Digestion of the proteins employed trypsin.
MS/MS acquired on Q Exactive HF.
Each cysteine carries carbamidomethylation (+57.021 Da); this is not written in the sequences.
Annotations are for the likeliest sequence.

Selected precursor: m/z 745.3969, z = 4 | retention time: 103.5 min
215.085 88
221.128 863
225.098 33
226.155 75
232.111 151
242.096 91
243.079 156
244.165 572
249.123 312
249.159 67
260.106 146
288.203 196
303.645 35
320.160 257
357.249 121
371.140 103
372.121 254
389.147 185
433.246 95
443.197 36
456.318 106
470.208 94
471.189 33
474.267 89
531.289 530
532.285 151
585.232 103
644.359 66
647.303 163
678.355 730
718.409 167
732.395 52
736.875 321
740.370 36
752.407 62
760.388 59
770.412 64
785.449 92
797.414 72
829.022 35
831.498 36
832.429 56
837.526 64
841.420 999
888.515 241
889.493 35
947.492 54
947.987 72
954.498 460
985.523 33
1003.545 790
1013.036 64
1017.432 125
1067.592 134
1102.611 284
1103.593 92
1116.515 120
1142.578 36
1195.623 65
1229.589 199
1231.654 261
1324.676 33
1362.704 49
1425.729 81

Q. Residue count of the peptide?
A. Its length is 27 residues.

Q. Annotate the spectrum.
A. 221.128 (a2), 225.098 (SH internal), 249.123 (b2), 288.203 (y2), 320.160 (b3), 433.246 (b4), 474.267 (y4), 531.289 (y5), 678.355 (y6), 752.407 (b7-18), 770.412 (b7), 841.420 (y7), 947.492 (b18-18^2), 947.987 (b18-17^2), 954.498 (y8), 1013.036 (b19^2), 1067.592 (y9), 1425.729 (y12)

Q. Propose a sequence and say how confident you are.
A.
- TFAIISHPDAGKTTITEQLLYFGGEIR: 99%

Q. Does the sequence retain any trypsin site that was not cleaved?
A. The chain stayed uncut after K12, which makes 1.